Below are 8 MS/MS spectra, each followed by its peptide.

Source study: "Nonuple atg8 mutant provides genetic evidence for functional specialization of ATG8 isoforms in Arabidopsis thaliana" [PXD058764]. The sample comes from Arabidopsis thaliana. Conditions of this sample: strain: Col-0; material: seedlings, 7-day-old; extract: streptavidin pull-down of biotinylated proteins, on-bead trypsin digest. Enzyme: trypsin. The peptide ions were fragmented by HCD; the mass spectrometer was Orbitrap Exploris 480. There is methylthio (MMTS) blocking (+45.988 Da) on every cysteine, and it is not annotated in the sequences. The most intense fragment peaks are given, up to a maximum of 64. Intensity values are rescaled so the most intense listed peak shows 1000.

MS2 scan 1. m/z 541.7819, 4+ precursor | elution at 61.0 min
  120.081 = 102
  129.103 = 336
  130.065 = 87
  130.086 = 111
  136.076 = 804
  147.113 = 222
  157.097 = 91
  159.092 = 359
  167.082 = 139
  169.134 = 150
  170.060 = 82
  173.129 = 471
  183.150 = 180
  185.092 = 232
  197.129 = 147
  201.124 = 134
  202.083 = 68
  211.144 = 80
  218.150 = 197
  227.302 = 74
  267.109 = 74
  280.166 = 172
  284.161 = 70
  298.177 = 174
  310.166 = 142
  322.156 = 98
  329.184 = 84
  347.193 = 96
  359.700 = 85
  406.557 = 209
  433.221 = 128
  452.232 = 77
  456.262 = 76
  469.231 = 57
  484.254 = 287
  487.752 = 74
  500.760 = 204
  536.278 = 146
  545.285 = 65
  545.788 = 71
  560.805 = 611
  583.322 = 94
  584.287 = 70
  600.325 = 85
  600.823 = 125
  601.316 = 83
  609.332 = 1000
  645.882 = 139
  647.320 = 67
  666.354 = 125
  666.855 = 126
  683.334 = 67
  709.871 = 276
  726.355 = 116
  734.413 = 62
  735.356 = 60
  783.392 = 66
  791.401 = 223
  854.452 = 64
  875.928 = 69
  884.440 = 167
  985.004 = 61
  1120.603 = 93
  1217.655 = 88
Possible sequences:
1. VPSIWYSNPPFRVHHEAK (0.99)
PTMs: none | Precursor neutral mass: 2163.098 Da
Assignments: y1 = 147.113 | y2 = 218.150 | y3 = 347.193 | y4 = 484.254 | y9 = 1120.603 | y9^2 = 560.805 | y10 = 1217.655 | y10^2 = 609.332 | y10^3 = 406.557 | y11^2 = 666.354 | y12^2 = 709.871 | y13^2 = 791.401 | y14^2 = 884.440 | b2 = 197.129 | b3 = 284.161 | b5 = 583.322 | y1-H2O = 129.103 | y1-NH3 = 130.086 | y2-NH3 = 201.124 | y3-H2O = 329.184 | y10-H2O^2 = 600.325 | y10-NH3^2 = 600.823 | y14-NH3^2 = 875.928 | a2 = 169.134 | internal PS-CO = 157.097 | internal PS-H2O = 167.082 | internal PS = 185.092 | internal SN = 202.083 | internal HE = 267.109 | internal PSI-H2O = 280.166 | internal PSI = 298.177 | internal PSIWY = 647.320 | internal PPFRVH = 734.413 | imm. F = 120.081 | imm. Y = 136.076 | imm. W = 159.092 | y11^2 13C = 666.855

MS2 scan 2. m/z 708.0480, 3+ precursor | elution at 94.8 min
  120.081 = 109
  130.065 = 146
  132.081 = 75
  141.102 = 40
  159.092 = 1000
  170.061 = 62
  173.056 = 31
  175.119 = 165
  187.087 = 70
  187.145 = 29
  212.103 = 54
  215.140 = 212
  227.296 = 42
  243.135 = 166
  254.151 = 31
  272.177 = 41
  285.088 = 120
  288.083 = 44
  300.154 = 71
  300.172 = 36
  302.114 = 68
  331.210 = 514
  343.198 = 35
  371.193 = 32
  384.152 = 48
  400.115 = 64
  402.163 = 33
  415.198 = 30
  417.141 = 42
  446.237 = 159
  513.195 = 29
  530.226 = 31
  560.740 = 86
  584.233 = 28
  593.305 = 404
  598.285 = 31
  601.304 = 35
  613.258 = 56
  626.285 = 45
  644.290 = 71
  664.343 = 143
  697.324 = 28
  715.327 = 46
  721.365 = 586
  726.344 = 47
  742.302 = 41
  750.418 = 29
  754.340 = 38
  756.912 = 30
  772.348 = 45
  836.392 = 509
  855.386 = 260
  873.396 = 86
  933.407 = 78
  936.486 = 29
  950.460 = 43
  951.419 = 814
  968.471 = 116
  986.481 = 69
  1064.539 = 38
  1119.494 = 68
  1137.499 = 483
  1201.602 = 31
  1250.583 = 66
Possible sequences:
1. LDPNGIVVLHQADIGEYLR (0.90)
PTMs: none | Precursor neutral mass: 2121.122 Da
Assignments: y1 = 175.119 | y6 = 750.418 | y8 = 936.486 | y9 = 1064.539 | y10 = 1201.602 | y10^2 = 601.304 | y13^2 = 756.912

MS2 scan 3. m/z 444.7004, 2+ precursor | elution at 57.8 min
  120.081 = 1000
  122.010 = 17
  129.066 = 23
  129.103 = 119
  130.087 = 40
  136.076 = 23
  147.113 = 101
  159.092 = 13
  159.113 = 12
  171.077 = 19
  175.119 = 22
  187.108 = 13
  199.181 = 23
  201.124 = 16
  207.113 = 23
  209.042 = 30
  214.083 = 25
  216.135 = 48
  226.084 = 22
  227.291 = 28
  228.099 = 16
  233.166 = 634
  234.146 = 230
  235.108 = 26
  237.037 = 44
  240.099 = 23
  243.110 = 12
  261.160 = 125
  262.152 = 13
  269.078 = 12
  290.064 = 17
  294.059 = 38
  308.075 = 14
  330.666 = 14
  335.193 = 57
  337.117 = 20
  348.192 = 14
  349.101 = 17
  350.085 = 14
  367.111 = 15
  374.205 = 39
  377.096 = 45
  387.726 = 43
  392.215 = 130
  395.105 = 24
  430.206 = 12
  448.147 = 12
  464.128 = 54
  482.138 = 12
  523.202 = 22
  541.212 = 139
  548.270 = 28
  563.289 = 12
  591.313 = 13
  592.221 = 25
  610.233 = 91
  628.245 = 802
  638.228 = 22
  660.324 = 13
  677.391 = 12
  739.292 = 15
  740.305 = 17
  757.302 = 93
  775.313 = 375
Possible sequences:
1. LFSCGTSK (0.99)
PTMs: only the fixed ones | Precursor neutral mass: 887.386 Da
Assignments: y1 = 147.113 | y2 = 234.146 | y3 = 335.193 | y4 = 392.215 | y5 = 541.212 | y6 = 628.245 | y7 = 775.313 | b2 = 261.160 | b3 = 348.192 | y1-H2O = 129.103 | y1-NH3 = 130.087 | y2-H2O = 216.135 | y4-H2O = 374.205 | y5-H2O = 523.202 | y6-H2O = 610.233 | y7-H2O = 757.302 | a2 = 233.166 | internal FS-CO = 207.113 | internal SC-CO = 209.042 | internal FS = 235.108 | internal SC = 237.037 | internal CGT-H2O = 290.064 | internal SCG = 294.059 | internal CGT = 308.075 | internal SCGT = 395.105 | imm. F = 120.081

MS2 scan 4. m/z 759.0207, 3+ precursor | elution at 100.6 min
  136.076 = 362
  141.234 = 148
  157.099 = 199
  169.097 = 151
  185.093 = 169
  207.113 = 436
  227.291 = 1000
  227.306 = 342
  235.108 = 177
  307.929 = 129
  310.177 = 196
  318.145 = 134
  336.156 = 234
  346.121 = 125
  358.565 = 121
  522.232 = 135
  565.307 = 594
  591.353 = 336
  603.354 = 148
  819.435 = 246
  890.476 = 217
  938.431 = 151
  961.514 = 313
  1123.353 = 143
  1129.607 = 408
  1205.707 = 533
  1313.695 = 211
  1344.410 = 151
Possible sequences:
1. SFTSYCGGLPSPAAANNPLAYK (0.90)
PTMs: only the fixed ones | Precursor neutral mass: 2274.040 Da
Assignments: y2 = 310.177 | y5 = 591.353 | y7 = 819.435 | y8 = 890.476 | y9 = 961.514 | y11 = 1129.607 | y11^2 = 565.307 | y13 = 1313.695 | b2 = 235.108 | b3 = 336.156 | b3-H2O = 318.145 | a2 = 207.113 | internal PS-CO = 157.099 | internal PA = 169.097 | internal PS = 185.093 | imm. Y = 136.076

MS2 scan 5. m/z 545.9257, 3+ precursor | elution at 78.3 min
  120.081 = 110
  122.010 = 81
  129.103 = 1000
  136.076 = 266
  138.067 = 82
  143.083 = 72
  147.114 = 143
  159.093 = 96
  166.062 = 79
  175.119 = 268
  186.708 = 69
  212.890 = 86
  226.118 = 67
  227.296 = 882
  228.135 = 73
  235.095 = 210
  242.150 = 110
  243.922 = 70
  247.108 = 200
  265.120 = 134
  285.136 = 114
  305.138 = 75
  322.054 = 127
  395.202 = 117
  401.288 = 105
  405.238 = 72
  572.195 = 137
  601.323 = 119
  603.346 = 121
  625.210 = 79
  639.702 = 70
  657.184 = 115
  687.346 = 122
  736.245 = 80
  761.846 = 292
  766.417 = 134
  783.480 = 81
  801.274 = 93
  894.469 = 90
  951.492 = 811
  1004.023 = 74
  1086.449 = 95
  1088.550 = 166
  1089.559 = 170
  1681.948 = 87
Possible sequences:
1. ICGDIHGQYSDLLR (0.99)
PTMs: only the fixed ones | Precursor neutral mass: 1634.755 Da
Assignments: y1 = 175.119 | y3 = 401.288 | y5 = 603.346 | y6 = 766.417 | y7 = 894.469 | y8 = 951.492 | y9 = 1088.550 | y10^2 = 601.323 | y12^2 = 687.346 | y13^2 = 761.846 | a2 = 235.095 | internal CGD = 322.054 | imm. Y = 136.076 | y9 13C = 1089.559

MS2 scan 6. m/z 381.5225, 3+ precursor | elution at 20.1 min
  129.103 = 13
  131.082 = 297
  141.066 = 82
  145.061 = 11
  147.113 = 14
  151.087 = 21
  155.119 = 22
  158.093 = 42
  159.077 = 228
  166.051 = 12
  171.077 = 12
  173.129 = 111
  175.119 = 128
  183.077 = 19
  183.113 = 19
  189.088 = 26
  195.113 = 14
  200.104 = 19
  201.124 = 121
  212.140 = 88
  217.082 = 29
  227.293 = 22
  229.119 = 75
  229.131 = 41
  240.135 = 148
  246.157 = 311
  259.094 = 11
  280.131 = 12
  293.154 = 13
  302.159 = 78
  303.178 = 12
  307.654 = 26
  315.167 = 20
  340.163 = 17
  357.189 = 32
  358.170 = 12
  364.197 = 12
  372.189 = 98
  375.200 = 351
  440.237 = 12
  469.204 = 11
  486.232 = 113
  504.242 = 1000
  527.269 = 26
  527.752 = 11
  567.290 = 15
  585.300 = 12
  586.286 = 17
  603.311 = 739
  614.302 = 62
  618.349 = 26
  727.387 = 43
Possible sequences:
1. AQSELSSHQR (0.90)
PTMs: none | Precursor neutral mass: 1141.546 Da
Assignments: y1 = 175.119 | y2 = 303.178 | y3 = 440.237 | y4 = 527.269 | y5 = 614.302 | y5^2 = 307.654 | y6 = 727.387 | y6^2 = 364.197 | b2 = 200.104 | y1-NH3 = 158.093 | y9-NH3^2 = 527.752 | b2-NH3 = 183.077

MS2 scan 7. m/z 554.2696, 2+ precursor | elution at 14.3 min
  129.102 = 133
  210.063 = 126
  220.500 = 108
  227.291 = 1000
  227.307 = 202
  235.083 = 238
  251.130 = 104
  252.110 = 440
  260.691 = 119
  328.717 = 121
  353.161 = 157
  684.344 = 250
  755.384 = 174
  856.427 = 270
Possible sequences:
1. NHTAHNQSAK (0.90)
PTMs: none | Precursor neutral mass: 1106.525 Da
Assignments: y6 = 684.344 | y7 = 755.384 | y8 = 856.427 | b2 = 252.110 | b3 = 353.161 | y1-H2O = 129.102 | b2-NH3 = 235.083

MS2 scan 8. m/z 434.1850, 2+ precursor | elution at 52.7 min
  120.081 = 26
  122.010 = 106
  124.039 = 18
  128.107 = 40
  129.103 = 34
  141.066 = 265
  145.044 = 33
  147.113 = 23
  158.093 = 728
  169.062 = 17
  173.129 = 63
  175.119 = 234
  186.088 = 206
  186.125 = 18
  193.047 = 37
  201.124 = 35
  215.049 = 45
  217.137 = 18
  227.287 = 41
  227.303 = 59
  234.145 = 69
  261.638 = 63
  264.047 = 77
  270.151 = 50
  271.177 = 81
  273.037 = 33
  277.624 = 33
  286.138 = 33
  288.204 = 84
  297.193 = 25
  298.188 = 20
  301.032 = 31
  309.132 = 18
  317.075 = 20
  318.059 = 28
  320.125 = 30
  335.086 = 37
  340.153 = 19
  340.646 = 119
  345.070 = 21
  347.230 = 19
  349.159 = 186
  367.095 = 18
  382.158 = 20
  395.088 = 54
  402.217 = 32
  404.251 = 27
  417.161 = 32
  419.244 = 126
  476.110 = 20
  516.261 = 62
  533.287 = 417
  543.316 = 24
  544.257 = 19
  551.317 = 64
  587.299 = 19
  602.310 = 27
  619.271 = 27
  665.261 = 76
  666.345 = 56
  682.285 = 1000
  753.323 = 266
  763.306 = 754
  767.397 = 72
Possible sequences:
1. NACNMIR (0.99)
PTMs: only the fixed ones | Precursor neutral mass: 866.355 Da
Assignments: y1 = 175.119 | y2 = 288.204 | y3 = 419.244 | y4 = 533.287 | y5 = 682.285 | y6 = 753.323 | b2 = 186.088 | b3 = 335.086 | y2-NH3 = 271.177 | y3-NH3 = 402.217 | y4-NH3 = 516.261 | y5-NH3 = 665.261 | b2-NH3 = 169.062 | b3-H2O = 317.075 | b3-NH3 = 318.059 | a2 = 158.093 | internal CN = 264.047 | internal CNM = 395.088